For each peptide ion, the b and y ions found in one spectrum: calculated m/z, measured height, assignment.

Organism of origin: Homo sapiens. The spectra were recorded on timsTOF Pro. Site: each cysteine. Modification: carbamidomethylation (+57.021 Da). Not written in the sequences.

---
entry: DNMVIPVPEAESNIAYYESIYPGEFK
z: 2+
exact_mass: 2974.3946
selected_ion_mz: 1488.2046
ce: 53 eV
MZ: [230.077,294.181,361.118,460.186,480.245,573.270,577.298,670.323,740.361,769.391,940.477,995.487,1069.520,1195.566]
i: [32,57,58,81,68,77,97,30,100,47,58,28,15,15]
ann: ["b2","y2","b3","b4","y4","b5","y5","b6","y6","b7","y8","b9","y9","b11"]

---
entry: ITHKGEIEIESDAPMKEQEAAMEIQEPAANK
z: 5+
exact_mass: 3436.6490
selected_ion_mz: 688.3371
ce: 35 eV
MZ: [250.645,261.156,332.193,352.198,454.745,480.293,500.259,500.283,511.287,537.314,575.809,629.325,676.838,712.357,757.384,779.441,870.468,890.451,908.484,959.456,999.511,1019.002,1021.568,1119.041,1130.551,1144.530,1220.080,1284.601]
i: [78,71,47,42,48,79,48,100,58,58,79,63,51,31,69,21,27,36,63,63,47,71,56,36,61,8,59,7]
ann: ["y5(2+)","y2","y3","b3","b8(2+)","b4","y9(2+)","y5","b9(2+)","b5","b10(2+)","y6","b12(2+)","b13(2+)","y7","b7","y8","b16(2+)","b8","y17(2+)","y9","b18(2+)","b9","b20(2+)","y10","y21(2+)","b22(2+)","b23(2+)"]

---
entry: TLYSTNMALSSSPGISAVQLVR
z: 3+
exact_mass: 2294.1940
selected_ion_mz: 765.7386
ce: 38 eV
MZ: [215.139,274.187,378.202,387.271,465.234,471.790,515.330,520.317,563.833,566.282,614.398,650.865,680.325,685.436,772.468,811.365,882.403,885.552,942.573,959.507,995.487,1039.626,1041.038,1082.519,1126.658,1169.551,1213.690,1256.583,1300.722,1410.657,1413.806]
i: [22,26,15,16,15,17,13,100,30,16,34,8,13,19,54,24,15,15,19,9,9,12,12,11,15,8,11,12,8,4,10]
ann: ["b2","y2","b3","y3","b4","y9(2+)","y4","y10(2+)","y11(2+)","b5","y5","y13(2+)","b6","y6","y7","b7","b8","y8","y9","y19(2+)","b9","y10","y20(2+)","b10","y11","b11","y12","b12","y13","b14","y14"]

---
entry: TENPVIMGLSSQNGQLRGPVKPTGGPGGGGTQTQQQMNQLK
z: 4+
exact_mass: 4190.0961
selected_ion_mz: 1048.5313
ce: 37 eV
MZ: [260.197,345.140,388.255,442.193,502.298,541.262,623.814,633.339,654.346,759.870,761.397,785.386,836.907,842.408,889.456,955.492,1017.515,1042.524,1057.026,1118.562,1575.754]
i: [52,31,71,42,31,78,37,21,41,26,13,65,100,26,56,45,41,30,40,43,40]
ann: ["y2","b3","y3","b4","y4","b5","y10(2+)","y5","b6","y14(2+)","y6","b7","y16(2+)","b8","y7","b9","y8","b10","y21(2+)","y9","y15"]

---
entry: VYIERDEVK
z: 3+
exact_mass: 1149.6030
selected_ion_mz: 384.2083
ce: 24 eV
MZ: [246.181,444.743,526.275,646.352,775.394,776.394,888.479,905.436]
i: [85,67,70,67,100,44,62,65]
ann: ["y2","y7(2+)","y8(2+)","y5","y6","b6","y7","b7"]